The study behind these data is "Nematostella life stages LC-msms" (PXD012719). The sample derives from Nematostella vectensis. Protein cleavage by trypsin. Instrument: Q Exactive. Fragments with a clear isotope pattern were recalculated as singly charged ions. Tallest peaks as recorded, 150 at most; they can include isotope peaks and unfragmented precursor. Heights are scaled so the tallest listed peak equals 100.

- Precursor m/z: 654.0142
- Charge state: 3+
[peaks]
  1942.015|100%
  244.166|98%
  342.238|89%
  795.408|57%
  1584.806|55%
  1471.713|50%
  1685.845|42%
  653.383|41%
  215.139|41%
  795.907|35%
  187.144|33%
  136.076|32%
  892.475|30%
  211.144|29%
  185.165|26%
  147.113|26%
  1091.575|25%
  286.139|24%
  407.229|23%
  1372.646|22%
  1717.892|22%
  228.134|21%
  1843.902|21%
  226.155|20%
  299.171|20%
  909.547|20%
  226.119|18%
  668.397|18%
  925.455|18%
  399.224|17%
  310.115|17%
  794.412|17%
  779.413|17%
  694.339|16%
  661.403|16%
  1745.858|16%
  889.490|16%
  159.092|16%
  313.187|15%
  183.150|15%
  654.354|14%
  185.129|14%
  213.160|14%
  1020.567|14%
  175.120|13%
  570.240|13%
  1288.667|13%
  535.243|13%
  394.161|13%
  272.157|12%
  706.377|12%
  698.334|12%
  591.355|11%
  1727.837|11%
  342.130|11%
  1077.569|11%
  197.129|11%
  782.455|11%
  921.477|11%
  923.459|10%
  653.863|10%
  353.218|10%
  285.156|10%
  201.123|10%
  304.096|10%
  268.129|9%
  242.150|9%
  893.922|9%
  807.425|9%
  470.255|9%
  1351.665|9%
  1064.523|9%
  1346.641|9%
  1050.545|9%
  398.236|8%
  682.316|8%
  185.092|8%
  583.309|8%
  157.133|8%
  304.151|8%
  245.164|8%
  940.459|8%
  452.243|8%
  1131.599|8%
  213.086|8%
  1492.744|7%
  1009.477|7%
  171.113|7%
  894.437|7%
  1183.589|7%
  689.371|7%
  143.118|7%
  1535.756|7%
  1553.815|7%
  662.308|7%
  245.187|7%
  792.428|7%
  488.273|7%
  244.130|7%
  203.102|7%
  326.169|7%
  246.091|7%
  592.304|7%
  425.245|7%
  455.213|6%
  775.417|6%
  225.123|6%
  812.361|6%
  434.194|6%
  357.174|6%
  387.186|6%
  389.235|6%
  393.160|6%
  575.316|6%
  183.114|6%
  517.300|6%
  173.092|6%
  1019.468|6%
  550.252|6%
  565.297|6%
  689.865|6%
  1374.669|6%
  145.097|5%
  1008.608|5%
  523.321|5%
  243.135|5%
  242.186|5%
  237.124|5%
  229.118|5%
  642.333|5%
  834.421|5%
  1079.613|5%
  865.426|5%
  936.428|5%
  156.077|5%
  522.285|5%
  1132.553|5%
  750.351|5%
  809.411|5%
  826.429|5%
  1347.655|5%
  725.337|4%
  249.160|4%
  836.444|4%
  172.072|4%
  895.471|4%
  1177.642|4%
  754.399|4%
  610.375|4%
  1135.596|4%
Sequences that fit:
  ELKPDELDKVSDALYPK - firm
Modified residues: none
Formula: C88H142N20O30
Matched intensity: 28%
Backbone bonds with an ion: 12 of 16
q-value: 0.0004
From protein: cAMP-dependent protein kinase regulatory subunit (NEMVEDRAFT_v1g234931, A7S513)
Location: 250-266
Protein's organism: Nematostella vectensis
Peak annotations:
- 244.166: y2
- 795.408: y14^2
- 215.139: a2
- 795.907: y14^2 iso1
- 136.076: Y immonium
- 892.475: y8
- 147.113: y1
- 407.229: y3
- 1717.892: y15
- 226.155: y2-H2O
- 694.339: b6-H2O
- 1020.567: y9
- 570.240: int PDELD
- 706.377: y6
- 698.334: int PDELDK
- 591.355: y5
- 342.130: int PDE
- 353.218: b3-H2O
- 807.425: b7-H2O
- 1351.665: b12-H2O
- 1050.545: b9-H2O
- 583.309: b5
- 940.459: b8
- 1492.744: y13
- 689.371: y12^2
- 1553.815: b14
- 455.213: int PDEL
- 225.123: b2-H2O
- 387.186: int SDAL
- 575.316: b10-H2O^2
- 565.297: b5-H2O
- 243.135: b2
- 1135.596: y10